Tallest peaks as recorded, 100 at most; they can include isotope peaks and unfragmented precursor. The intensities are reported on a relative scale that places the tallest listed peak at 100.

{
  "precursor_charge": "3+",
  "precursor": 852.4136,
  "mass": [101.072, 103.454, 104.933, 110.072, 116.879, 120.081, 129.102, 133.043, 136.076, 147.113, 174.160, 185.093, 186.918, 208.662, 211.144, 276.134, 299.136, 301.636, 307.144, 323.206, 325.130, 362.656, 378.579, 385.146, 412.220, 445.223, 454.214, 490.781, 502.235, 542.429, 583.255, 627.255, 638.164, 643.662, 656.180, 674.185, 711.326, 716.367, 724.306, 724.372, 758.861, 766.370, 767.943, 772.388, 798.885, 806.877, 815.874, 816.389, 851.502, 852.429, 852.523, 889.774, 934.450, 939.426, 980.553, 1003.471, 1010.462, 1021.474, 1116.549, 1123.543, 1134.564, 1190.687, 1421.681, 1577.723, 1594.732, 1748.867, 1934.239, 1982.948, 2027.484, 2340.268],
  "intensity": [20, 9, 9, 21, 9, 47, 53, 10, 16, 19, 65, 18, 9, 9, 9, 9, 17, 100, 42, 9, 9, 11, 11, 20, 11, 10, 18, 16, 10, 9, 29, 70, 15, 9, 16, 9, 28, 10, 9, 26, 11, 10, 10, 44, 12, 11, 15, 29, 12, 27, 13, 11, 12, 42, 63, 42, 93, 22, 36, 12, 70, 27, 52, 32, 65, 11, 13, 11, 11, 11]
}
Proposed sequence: LSEHC(cam)PPLSLPSNLADLQEFC(cam)K
Reliability: secure, 99%
Modifications: carbamidomethylation on C5 and carbamidomethylation on C21
Molecular formula: C111H175N29O36S2
Calculated monoisotopic mass: 2554.2196 Da
Mass error: -0.2 ppm
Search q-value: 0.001
Observed mass: 2554.219 Da
Cleavage: one end was not made by the enzyme
Order not fixed by the main ion series: L1-C5, P7-L8, P11-N13, D16-Q18
Explained peaks: 147.113 y(1); 307.144 y(2); 454.214 y(3); 583.255 y(4); 939.426 y(7); 1010.462 y(8); 1123.543 y(9); 1421.681 y(12); 627.255 b(5); 724.306 b(6); 362.656 b(6)++; 934.450 b(8); 1021.474 b(9); 1134.564 b(10); 129.102 y(1)-H2O; 1003.471 b(9)-H2O; 502.235 b(9)-H2O++; 1116.549 b(10)-H2O; 185.093 internal-PS; 211.144 internal-PL; 299.136 internal-PSN; 412.220 internal-LPSN; 101.072 immonium Q; 110.072 immonium H; 120.081 immonium F; 133.043 immonium C(cam)

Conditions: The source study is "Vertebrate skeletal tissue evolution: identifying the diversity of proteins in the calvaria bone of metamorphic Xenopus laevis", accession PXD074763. The sample material stems from Xenopus laevis. Conditions of this sample: material: calvaria bone (frontoparietal); time: stage NF60 (metamorphic tadpole). Proteolytic enzyme: trypsin. Which instrument? Q Exactive HF-X. Multiply charged fragments may be listed at their singly charged m/z, since the data were charge-deconvoluted.